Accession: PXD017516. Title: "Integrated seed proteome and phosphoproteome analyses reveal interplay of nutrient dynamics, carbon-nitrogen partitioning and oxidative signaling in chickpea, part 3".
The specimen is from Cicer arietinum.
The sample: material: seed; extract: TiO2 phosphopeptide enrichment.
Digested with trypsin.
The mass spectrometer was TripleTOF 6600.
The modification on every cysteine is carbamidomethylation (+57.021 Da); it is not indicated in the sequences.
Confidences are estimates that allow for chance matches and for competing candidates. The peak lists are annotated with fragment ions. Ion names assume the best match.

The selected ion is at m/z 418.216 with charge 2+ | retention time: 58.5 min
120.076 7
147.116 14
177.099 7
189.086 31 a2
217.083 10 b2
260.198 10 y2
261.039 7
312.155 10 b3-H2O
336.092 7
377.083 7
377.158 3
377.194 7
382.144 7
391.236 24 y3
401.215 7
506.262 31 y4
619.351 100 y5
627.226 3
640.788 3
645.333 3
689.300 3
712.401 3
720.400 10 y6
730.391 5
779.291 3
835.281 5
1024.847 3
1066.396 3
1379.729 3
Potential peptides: {"DTLDMIK": "firm"}
PTMs: none
Theoretical neutral mass: 834.4157 Da
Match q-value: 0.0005
Measured neutral mass: 834.417 Da